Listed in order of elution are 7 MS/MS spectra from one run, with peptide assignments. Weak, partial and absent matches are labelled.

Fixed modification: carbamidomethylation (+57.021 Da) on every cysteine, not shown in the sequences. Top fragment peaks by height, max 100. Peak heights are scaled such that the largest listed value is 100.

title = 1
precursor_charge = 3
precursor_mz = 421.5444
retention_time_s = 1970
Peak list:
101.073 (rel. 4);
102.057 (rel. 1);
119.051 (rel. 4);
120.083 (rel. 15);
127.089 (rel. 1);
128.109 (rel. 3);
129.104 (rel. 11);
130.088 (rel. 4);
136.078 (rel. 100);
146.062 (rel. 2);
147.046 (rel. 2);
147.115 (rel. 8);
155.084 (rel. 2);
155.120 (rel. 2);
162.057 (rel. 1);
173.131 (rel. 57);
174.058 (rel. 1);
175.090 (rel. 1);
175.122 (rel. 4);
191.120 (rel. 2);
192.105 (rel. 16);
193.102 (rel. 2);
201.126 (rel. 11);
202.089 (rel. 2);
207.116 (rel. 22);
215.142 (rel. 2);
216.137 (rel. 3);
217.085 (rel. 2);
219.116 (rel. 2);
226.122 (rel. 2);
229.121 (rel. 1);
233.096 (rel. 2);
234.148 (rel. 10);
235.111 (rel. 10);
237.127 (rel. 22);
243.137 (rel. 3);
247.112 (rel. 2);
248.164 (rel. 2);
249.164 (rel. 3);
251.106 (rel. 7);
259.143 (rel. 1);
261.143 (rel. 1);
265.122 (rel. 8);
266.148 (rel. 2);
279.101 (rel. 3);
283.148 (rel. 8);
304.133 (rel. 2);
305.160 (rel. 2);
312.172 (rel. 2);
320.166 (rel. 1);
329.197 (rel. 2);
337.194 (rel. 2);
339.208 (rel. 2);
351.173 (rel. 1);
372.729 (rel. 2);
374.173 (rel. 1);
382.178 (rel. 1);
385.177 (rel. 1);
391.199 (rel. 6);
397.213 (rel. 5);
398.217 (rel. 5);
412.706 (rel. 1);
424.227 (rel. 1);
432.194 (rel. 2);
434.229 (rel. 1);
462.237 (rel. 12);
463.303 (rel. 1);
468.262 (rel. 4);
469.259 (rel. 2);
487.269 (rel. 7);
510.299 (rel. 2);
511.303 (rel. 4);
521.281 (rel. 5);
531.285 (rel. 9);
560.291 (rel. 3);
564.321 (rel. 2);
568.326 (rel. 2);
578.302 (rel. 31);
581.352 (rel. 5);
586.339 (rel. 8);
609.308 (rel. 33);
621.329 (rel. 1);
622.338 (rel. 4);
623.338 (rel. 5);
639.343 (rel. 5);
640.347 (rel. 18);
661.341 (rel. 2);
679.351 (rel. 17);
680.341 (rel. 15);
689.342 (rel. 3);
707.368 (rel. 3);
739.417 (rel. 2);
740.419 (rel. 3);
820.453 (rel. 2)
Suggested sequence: no reliable match

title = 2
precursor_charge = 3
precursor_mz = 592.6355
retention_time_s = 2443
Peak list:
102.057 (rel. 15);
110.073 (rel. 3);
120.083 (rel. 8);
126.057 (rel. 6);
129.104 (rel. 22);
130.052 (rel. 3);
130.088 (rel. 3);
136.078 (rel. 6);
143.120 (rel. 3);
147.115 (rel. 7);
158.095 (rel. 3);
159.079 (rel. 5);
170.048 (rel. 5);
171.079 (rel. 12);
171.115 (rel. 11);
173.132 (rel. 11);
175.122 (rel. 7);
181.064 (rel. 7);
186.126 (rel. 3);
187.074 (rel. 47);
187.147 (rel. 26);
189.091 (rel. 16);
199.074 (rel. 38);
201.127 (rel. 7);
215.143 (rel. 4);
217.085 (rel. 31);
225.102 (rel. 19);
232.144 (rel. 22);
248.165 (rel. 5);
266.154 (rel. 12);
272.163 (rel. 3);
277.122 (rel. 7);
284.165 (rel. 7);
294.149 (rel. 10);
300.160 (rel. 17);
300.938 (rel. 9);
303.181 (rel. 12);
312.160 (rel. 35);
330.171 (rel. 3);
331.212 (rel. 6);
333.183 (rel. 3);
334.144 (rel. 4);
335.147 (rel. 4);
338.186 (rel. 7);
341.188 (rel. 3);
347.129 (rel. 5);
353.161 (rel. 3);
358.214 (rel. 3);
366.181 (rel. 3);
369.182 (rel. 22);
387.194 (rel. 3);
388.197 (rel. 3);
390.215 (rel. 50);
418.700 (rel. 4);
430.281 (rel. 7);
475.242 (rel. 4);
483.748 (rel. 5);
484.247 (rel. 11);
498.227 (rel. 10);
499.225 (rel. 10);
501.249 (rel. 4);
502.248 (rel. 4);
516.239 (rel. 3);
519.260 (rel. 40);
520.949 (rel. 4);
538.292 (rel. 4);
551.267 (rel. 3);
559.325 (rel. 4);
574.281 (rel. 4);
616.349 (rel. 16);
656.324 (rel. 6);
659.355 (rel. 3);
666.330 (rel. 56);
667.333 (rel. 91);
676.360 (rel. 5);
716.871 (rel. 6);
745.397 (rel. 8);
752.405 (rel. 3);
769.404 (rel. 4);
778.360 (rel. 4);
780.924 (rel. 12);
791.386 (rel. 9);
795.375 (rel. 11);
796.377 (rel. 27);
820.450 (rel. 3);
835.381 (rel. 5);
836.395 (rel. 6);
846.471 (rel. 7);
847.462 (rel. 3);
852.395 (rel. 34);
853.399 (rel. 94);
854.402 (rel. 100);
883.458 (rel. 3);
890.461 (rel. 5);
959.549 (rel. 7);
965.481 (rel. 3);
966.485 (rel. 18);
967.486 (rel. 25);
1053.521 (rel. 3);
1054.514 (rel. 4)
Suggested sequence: TNHVGFIGGM(ox)EGEVVGR as its M+1 isotope
Est. probability: 90%
Identified fragments: y1 +R = 175.122, y2 +G = 232.144, y3 +V = 331.212, y4 +V = 430.281, y5 +E = 559.325, y6 +G = 616.349, y7 +E = 745.397, b3 +TNH = 353.161, b6 +VGF = 656.324, b7 +I = 769.404, b9 +GG = 883.458, y1-NH3 = 158.095, y6-NH3²⁺ = 300.160, b2-NH3 = 199.074, b3-H2O = 335.147, E immonium = 102.057, H immonium = 110.073, F immonium = 120.083

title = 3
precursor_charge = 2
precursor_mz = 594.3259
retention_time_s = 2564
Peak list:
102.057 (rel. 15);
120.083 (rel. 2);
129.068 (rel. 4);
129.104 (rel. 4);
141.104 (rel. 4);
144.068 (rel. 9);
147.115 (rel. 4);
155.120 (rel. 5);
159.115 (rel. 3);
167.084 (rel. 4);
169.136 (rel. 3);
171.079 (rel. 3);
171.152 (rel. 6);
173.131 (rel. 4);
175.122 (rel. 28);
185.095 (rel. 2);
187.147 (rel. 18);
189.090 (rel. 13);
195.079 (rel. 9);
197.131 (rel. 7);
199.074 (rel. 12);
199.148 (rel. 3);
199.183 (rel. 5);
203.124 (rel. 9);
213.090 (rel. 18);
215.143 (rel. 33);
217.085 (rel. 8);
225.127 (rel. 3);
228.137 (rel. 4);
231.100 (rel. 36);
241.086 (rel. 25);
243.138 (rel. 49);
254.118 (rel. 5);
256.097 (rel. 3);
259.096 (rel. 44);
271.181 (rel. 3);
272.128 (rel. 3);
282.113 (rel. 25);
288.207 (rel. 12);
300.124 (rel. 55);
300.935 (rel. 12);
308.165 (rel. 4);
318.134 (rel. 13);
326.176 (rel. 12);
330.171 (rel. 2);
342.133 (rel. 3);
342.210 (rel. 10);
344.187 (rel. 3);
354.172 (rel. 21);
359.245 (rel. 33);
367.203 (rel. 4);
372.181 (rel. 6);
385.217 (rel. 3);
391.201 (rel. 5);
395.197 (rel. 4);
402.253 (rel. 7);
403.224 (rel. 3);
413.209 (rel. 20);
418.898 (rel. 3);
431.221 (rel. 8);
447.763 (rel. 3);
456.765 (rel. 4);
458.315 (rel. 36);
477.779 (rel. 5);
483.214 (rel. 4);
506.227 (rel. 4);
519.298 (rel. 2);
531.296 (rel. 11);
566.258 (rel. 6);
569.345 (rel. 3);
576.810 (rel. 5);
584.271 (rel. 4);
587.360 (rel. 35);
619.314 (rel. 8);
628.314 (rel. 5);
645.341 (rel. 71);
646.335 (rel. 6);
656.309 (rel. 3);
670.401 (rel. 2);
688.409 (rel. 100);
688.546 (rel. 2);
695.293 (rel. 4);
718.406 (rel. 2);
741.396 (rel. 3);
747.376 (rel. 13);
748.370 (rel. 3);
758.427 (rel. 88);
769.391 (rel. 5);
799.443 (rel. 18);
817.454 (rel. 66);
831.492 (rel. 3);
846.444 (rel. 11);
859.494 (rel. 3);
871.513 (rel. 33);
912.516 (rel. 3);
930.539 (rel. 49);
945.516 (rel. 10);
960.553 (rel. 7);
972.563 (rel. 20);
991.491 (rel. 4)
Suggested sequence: LEVVQIDSER
Est. probability: 90%
Mass error: +15.0 ppm
Identified fragments: y1 +R = 175.122, y3 +SE = 391.201, y4 +D = 506.227, y5 +I = 619.314, y6 +Q = 747.376, y7 +V = 846.444, y8 +V = 945.516, b2 +LE = 243.138, b3 +V = 342.210, b2-H2O = 225.127, a2 = 215.143, E immonium = 102.057

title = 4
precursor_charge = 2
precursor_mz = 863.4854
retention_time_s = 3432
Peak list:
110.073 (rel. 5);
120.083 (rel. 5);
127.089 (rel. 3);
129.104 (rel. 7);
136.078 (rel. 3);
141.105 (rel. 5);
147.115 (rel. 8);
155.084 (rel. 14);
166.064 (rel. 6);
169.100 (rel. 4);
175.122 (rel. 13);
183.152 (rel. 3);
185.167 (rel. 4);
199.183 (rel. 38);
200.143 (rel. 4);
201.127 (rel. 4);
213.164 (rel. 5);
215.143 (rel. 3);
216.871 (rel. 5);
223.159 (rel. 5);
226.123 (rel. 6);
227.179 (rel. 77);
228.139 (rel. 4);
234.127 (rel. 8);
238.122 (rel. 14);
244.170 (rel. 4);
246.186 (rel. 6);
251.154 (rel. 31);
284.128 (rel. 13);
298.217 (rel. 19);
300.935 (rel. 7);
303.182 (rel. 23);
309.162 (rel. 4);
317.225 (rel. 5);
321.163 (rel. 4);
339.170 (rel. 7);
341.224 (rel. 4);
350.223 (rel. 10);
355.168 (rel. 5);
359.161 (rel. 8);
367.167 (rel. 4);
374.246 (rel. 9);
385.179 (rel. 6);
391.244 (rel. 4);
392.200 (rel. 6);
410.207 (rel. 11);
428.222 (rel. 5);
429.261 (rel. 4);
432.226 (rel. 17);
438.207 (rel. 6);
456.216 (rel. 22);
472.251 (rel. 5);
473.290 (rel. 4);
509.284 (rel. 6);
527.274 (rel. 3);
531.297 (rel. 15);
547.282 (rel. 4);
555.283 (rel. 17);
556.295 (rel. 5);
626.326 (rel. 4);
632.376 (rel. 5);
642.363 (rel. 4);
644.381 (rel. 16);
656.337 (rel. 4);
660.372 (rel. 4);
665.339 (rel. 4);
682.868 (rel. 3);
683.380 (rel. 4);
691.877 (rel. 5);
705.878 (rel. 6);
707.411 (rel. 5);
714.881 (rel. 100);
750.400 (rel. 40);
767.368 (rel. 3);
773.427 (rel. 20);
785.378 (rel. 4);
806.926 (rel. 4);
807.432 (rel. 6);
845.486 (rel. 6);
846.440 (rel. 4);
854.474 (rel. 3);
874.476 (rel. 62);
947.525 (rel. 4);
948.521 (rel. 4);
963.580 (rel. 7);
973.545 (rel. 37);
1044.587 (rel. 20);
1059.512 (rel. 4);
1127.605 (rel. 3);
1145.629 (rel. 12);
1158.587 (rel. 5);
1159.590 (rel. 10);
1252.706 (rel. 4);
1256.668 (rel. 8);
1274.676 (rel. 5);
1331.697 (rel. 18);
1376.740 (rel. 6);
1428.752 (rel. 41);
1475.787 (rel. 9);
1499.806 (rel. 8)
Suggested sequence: LLAPGT(fo)TAVTELVEQR
Est. probability: 90%
Mass error: +14.7 ppm
Identified fragments: y1 +R = 175.122, y2 +Q = 303.182, y3 +E = 432.226, y4 +V = 531.297, y5 +L = 644.381, y6 +E = 773.427, y7 +T = 874.476, y8 +V = 973.545, y9 +A = 1044.587, y10 +T = 1145.629, y11 +T(fo) = 1274.676, y12 +G = 1331.697, y13 +P = 1428.752, y13²⁺ = 714.881, y14²⁺ +A = 750.400, b2 +LL = 227.179, b3 +A = 298.217, y11-H2O = 1256.668, y13-H2O²⁺ = 705.878, a2 = 199.183, precursor-H2O²⁺ = 854.474, internal PG-CO = 127.089, internal AP-CO = 141.105, internal PG = 155.084, internal AP = 169.100, internal LV-CO = 185.167, internal VT = 201.127, internal LV = 213.164, internal APG = 226.123, internal PGT(fo) = 284.128, internal APGT(fo) = 355.168, internal GT(fo)TA = 359.161, internal PGT(fo)T = 385.179, internal PGT(fo)TA = 456.216, internal PGT(fo)TAV = 555.283

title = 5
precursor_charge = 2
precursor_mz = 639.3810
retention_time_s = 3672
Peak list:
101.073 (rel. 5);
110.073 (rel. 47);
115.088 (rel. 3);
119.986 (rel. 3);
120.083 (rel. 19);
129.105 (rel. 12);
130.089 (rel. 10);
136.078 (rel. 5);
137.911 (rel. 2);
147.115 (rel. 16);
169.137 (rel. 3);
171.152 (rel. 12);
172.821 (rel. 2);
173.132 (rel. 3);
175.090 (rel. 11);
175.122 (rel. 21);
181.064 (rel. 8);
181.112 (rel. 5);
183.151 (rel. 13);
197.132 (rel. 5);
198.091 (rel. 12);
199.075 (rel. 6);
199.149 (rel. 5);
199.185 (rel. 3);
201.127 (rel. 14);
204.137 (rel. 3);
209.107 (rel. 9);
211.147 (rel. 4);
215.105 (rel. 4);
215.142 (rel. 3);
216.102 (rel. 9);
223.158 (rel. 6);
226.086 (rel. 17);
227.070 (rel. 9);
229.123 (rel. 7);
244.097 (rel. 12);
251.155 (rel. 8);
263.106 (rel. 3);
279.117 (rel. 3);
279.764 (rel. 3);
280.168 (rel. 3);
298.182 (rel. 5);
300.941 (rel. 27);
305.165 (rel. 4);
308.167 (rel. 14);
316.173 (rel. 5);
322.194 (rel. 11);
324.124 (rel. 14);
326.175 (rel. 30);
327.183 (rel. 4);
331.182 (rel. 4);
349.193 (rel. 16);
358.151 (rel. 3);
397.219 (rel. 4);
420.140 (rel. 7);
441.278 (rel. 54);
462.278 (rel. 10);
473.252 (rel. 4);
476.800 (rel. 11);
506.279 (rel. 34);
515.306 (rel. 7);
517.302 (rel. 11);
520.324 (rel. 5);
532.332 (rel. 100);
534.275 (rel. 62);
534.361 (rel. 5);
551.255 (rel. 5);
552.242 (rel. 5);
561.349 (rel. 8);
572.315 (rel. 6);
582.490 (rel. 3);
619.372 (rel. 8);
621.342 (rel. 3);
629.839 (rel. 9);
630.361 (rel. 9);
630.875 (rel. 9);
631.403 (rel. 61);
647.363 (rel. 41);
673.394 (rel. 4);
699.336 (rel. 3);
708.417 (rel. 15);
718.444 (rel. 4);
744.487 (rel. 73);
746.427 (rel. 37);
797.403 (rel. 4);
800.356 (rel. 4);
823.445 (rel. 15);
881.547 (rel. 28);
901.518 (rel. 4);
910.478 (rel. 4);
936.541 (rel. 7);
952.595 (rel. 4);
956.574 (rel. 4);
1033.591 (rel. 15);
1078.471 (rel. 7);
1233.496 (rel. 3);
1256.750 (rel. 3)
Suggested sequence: (pyro)-ETIAHLVPLFR
Est. probability: 75%
Other contenders: other (25%)
Identified fragments: y1 +R = 175.122, y2 +F = 322.194, y4 +PL = 532.332, y5 +V = 631.403, y6 +L = 744.487, y7 +H = 881.547, y7²⁺ = 441.278, y8 +A = 952.595, y8²⁺ = 476.800, b3 +(pyro)-ETI = 326.175, b4 +A = 397.219, b5 +H = 534.275, b6 +L = 647.363, b7 +V = 746.427, b9 +PL = 956.574, y2-NH3 = 305.165, y4-NH3 = 515.306, b3-H2O = 308.167, a3 = 298.182, a5 = 506.279, precursor-NH3²⁺ = 630.875, internal VP-CO = 169.137, internal AH-CO = 181.112, internal PL-CO = 183.151, internal VP = 197.132, internal AH = 209.107, internal PL = 211.147, internal TI = 215.142, internal HL-CO = 223.158, internal HL = 251.155, H immonium = 110.073, F immonium = 120.083

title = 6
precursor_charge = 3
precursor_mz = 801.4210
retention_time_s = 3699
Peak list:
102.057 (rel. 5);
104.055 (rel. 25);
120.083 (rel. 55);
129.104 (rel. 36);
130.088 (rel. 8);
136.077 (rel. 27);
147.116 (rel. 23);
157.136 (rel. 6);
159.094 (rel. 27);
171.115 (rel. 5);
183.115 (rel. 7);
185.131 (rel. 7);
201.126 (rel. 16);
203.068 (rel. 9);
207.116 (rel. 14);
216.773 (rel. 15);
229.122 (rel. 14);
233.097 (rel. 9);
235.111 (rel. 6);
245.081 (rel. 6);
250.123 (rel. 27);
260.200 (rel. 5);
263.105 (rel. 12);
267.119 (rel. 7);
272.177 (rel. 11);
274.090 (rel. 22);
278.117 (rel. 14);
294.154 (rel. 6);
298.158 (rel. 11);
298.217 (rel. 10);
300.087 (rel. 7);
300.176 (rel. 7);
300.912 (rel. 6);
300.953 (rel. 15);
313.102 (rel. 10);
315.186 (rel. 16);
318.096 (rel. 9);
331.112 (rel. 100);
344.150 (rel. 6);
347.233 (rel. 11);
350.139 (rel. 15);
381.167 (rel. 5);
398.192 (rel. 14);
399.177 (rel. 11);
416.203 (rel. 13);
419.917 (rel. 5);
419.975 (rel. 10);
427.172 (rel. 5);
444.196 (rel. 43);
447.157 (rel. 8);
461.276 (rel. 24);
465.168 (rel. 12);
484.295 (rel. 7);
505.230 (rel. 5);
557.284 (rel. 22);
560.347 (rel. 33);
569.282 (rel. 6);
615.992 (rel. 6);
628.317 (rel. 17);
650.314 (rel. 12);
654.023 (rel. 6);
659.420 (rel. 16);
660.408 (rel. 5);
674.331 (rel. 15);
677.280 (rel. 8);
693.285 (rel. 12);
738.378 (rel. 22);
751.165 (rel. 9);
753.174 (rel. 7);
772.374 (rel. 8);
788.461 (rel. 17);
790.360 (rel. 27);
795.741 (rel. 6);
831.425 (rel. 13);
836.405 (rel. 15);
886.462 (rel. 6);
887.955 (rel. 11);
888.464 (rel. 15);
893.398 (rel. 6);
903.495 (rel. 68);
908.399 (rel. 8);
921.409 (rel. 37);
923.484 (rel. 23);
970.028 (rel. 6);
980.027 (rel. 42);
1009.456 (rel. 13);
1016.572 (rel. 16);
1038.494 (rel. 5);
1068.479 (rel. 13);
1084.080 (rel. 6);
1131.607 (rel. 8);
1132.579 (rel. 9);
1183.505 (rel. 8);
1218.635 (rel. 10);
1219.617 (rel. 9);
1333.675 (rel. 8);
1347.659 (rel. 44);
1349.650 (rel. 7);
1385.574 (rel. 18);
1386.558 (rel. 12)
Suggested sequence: (fo)-MNGILALWKPAGITSHDCVYK
Est. probability: 85%
Other contenders: other (15%)
Mass error: +20.3 ppm
Identified fragments: y1 +K = 147.116, y4 +CVY = 569.282, y7 +SHD = 908.399, y8 +T = 1009.456, y8²⁺ = 505.230, y12 = 1347.659, y12²⁺ = 674.331, y13²⁺ +K = 738.378, y14²⁺ +W = 831.425, y15²⁺ +L = 887.955, y16²⁺ +A = 923.484, y17²⁺ +L = 980.027, b2 +(fo)-MN = 274.090, b3 +G = 331.112, b4 +I = 444.196, b5 +L = 557.284, b6 +A = 628.317, y1-H2O = 129.104, y1-NH3 = 130.088, b3-H2O = 313.102, b4-NH3 = 427.172, a4 = 416.203, precursor-NH3³⁺ = 795.741, internal ILA = 298.217, internal LALW = 484.295, M immonium = 104.055, Y immonium = 136.077, W immonium = 159.094, y15²⁺ M+1 = 888.464

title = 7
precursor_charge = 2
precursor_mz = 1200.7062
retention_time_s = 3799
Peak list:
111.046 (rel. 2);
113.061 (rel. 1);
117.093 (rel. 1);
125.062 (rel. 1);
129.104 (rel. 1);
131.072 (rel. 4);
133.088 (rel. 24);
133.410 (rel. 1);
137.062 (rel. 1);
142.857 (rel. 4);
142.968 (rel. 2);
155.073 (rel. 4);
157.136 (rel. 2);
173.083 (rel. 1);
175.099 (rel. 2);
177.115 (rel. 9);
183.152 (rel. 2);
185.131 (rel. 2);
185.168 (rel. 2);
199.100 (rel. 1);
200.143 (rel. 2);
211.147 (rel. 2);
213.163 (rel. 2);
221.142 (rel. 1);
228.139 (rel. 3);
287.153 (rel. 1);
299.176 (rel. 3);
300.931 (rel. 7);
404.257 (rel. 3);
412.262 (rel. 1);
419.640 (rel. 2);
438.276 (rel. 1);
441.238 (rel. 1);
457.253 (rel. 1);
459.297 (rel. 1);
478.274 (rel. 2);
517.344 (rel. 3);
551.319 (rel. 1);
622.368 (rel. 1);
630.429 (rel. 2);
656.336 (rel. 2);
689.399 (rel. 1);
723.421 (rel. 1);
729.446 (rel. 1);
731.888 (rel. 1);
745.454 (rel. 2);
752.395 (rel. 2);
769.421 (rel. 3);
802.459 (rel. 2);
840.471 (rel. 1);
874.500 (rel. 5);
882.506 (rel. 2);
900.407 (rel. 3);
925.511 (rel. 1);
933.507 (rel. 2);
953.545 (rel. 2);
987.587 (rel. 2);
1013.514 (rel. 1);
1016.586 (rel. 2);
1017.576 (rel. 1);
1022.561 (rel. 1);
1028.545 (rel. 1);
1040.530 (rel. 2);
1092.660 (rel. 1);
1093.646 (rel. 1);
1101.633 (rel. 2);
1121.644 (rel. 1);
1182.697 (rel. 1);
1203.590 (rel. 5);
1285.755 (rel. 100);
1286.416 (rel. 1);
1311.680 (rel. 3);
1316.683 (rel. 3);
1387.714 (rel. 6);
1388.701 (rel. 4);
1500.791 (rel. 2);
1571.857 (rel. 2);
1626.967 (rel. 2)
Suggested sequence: EQLSEVEIALTVVEIDLLKEK as its M+2 isotope
Est. probability: 55%
Other contenders: other (45%)
Identified fragments: y3 +KEK = 404.257, y4 +L = 517.344, y5 +L = 630.429, y6 +D = 745.454, y8 +EI = 987.587, y1-H2O = 129.104

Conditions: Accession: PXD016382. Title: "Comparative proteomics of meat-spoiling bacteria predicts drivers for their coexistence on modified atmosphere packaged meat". Recorded for this sample: material: bacterial cells; medium: meat simulation medium; time: exponential growth phase. Proteins were subjected to digestion with trypsin. Acquired on Q Exactive HF-X with HCD.